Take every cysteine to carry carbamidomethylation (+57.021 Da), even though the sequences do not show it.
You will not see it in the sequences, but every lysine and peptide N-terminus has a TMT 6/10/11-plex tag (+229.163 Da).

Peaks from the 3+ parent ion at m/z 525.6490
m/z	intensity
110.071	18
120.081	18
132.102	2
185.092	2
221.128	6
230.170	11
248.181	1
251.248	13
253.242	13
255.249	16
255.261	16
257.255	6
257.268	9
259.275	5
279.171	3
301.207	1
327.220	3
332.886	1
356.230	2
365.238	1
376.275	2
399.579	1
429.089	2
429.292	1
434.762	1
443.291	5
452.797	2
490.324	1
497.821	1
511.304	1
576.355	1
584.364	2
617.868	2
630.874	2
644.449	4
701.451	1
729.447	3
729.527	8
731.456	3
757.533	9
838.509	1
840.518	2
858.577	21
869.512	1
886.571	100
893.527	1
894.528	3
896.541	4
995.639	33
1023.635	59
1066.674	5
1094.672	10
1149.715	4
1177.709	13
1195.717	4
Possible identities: {"GKLEHATTFL": "high, 99%"}
Molecular formula: C67[13C]8H121N15[15N]2O19; Calculated mass: 1573.9234 Da; Error: +1.1 ppm; Explained intensity: 67%; Bonds covered: 8 of 9; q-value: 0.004; From protein: Cystathionine gamma-lyase (A0A3Q2CUV2); Precursor neutral mass: 1573.925 Da; Peptide ends: one end was not made by the enzyme; Order not shown by the fragments: G1-K2
Peaks accounted for:
886.571  b4
1023.635  b5
995.639  a5
858.577  a4
120.081  immonium F
110.071  immonium H
1177.709  b7-H2O
230.170  whole tag
1094.672  b6
757.533  b3
1066.674  a6
644.449  b2
1195.717  b7
279.171  y2
132.102  y1

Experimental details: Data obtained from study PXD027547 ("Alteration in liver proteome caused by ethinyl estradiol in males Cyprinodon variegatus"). Organism of origin: Cyprinodon variegatus. Sample conditions: run type: fraction series; material: liver; sex: male; TMT mix: 5 ethinyl estradiol 100 ng/L pools and 5 solvent control (DMSO) pools; time: 7 days exposure. Digestion was done with trypsin. Measurements were performed with LTQ Orbitrap Elite as the instrument.